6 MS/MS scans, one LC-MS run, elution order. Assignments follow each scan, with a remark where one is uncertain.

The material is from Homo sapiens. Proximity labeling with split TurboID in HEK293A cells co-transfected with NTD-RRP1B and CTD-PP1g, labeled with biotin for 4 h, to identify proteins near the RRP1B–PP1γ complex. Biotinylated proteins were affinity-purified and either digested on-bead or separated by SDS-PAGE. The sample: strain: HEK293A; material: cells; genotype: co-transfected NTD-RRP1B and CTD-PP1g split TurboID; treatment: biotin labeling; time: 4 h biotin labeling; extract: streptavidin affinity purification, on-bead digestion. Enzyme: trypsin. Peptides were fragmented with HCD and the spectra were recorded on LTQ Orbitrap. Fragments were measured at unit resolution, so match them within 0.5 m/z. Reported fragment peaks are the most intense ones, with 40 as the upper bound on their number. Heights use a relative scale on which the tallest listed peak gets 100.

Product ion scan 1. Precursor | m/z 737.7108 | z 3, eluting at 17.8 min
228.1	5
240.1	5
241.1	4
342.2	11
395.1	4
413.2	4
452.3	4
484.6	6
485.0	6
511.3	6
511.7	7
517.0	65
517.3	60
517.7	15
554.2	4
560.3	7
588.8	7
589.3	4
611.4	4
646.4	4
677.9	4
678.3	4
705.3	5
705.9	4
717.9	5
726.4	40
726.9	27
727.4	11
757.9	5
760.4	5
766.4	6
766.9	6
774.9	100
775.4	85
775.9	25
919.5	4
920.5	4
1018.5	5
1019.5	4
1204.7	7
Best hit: VLGSSTSATNSTSVSSRKAENK (doubtful, 25%)
Peaks accounted for:
228.1	5	?
240.1	5	?
241.1	4	?
342.2	11	?
395.1	4	?
413.2	4	?
452.3	4	?
484.6	6	?
485.0	6	?
511.3	6	?
511.7	7	?
517.0	65	?
517.3	60	a6
517.7	15	?
554.2	4	?
560.3	7	?
588.8	7	?
589.3	4	y5
611.4	4	?
646.4	4	?
677.9	4	?
678.3	4	?
705.3	5	?
705.9	4	?
717.9	5	?
726.4	40	?
726.9	27	?
727.4	11	?
757.9	5	?
760.4	5	?
766.4	6	?
766.9	6	?
774.9	100	?
775.4	85	?
775.9	25	?
919.5	4	y8
920.5	4	?
1018.5	5	y9
1019.5	4	y9 isotope
1204.7	7	?

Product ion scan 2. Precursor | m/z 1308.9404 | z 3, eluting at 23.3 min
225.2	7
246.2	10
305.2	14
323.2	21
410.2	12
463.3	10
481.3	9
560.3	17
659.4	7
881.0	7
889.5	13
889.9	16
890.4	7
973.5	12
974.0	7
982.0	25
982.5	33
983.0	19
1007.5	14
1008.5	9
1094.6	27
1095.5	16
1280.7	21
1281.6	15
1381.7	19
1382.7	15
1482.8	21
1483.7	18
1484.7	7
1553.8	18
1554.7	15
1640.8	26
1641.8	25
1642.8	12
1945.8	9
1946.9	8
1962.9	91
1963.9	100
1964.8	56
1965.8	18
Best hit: none found

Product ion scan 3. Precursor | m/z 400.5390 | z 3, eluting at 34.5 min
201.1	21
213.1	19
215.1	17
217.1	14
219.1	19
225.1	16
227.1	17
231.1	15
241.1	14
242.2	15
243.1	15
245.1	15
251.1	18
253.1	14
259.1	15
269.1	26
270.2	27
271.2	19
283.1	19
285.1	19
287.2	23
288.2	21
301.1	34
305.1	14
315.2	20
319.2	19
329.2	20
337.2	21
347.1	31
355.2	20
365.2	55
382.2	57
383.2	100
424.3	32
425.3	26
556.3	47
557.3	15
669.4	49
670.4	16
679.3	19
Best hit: MDANVLMHLR (tentative, 60%)
Peaks accounted for:
201.1	21	?
213.1	19	?
215.1	17	?
217.1	14	?
219.1	19	a2
225.1	16	?
227.1	17	?
231.1	15	?
241.1	14	?
242.2	15	?
243.1	15	?
245.1	15	?
251.1	18	?
253.1	14	?
259.1	15	?
269.1	26	?
270.2	27	y2-H2O
271.2	19	?
283.1	19	?
285.1	19	?
287.2	23	?
288.2	21	?
301.1	34	?
305.1	14	?
315.2	20	?
319.2	19	?
329.2	20	?
337.2	21	?
347.1	31	?
355.2	20	?
365.2	55	?
382.2	57	?
383.2	100	?
424.3	32	?
425.3	26	?
556.3	47	y4
557.3	15	y4 isotope
669.4	49	y5
670.4	16	y5 isotope
679.3	19	?

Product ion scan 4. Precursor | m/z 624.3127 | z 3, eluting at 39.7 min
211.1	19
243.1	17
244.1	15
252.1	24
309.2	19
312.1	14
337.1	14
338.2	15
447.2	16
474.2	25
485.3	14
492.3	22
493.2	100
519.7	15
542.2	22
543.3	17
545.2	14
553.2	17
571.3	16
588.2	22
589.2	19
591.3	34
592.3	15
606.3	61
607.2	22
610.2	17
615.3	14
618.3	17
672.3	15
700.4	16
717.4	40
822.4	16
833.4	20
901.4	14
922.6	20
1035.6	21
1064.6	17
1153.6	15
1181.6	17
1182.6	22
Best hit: ARTFDLEAMFEQTRR (fairly confident, 85%)
PTMs: none | Formula: C80H127N25O25S | Calculated mass: 1869.9156 Da | Intensity explained: 22% | Protein: WD repeat-containing protein 70 (WDR70, Q9NW82) | Species: Homo sapiens
Peaks accounted for:
211.1	19	b2-NH3
243.1	17	?
244.1	15	?
252.1	24	?
309.2	19	?
312.1	14	?
337.1	14	?
338.2	15	?
447.2	16	?
474.2	25	?
485.3	14	?
492.3	22	?
493.2	100	?
519.7	15	y8^2+
542.2	22	?
543.3	17	?
545.2	14	?
553.2	17	?
571.3	16	?
588.2	22	?
589.2	19	?
591.3	34	b5
592.3	15	b5 isotope
606.3	61	?
607.2	22	?
610.2	17	?
615.3	14	?
618.3	17	prec-H2O^3+
672.3	15	y5-NH3
700.4	16	?
717.4	40	?
822.4	16	y13^2+
833.4	20	b7
901.4	14	?
922.6	20	?
1035.6	21	b9
1064.6	17	?
1153.6	15	?
1181.6	17	?
1182.6	22	b10

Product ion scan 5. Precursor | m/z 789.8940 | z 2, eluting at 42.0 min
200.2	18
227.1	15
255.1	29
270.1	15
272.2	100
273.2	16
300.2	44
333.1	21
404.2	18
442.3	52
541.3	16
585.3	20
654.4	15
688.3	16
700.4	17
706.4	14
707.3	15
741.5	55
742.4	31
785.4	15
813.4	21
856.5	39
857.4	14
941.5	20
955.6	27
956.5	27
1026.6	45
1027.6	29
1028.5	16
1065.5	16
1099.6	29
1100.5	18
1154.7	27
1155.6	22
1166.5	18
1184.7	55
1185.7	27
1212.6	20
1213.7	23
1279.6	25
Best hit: unassigned

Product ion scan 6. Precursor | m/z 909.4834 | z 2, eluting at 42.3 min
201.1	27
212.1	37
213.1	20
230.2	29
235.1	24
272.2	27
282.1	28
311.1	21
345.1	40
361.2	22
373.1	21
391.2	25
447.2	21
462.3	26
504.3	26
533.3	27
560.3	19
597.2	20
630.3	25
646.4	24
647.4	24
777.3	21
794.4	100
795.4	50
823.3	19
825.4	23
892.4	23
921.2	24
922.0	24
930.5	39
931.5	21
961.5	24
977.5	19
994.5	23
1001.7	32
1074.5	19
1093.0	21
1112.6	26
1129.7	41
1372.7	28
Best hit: none found